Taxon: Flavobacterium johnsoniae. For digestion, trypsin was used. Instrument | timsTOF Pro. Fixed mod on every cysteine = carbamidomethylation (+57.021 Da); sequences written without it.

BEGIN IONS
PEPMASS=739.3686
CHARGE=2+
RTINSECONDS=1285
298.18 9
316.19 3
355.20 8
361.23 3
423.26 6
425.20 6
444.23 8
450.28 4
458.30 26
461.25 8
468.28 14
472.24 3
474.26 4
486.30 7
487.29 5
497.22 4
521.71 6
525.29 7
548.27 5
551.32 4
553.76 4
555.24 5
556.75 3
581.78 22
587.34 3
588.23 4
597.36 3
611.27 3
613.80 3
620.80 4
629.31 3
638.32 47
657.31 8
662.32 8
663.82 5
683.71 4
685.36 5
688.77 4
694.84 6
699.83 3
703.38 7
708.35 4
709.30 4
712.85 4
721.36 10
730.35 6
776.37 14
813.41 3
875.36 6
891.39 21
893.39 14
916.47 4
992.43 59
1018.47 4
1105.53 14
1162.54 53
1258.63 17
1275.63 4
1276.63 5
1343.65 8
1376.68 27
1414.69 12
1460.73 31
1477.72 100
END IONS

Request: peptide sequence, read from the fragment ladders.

The precursor, m/z 739.3686 with charge state 2+, has neutral mass 1476.723 Da.

y series (read from the C-terminus; start 19.018, water plus a proton):
y? 461.25: +442.23 = a gap, not read here
y? 548.27: +87.02 = S
y? 662.32: +114.05 = N
y? 776.37: +114.05 = N
y? 891.39: +115.02 = D
y? 992.43: +101.04 = T
y? 1105.53: +113.10 = L/I
y? 1162.54: +57.01 = G
y? 1275.63: +113.09 = L/I
y? 1376.68: +101.05 = T
Mass difference, last y ion to MH+: 101.05 = T

Stepping through the b ions from the N-terminus, beginning from a proton (1.007):
b? 316.19: +315.18 = a gap, not read here
b? 486.30: +170.11 = a gap that may be A + V, or G + L/I (this step gives no order)
b? 587.34: +101.04 = T

Sequence with mass gaps: TTLGLTDNNS[gap 442.23]. Mass does not tell L from I, so L stands for either.

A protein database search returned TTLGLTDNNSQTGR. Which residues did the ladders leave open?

- QTGR: calculated 442.229, observed 442.23
Total: 1476.717 Da calculated, 1476.723 Da from the precursor.

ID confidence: near certain
Interpreted peaks: 1477.72 is parent, 992.43 is y9, 1162.54 is y11, 638.32 is y12^2, 1376.68 is y13, 458.30 is a5, 581.78 is y11^2, 891.39 is y8, 468.28 is b5-H2O, 776.37 is y7, 1105.53 is y10, 298.18 is b3-H2O, 355.20 is b4-H2O, 444.23 is y4-NH3, 461.25 is y4, 662.32 is y6, 486.30 is b5, 730.35 is parent-H2O^2, 548.27 is y5, 1276.63 is y12 iso1, 1275.63 is y12, 587.34 is b6, 316.19 is b3, 629.31 is y12-H2O^2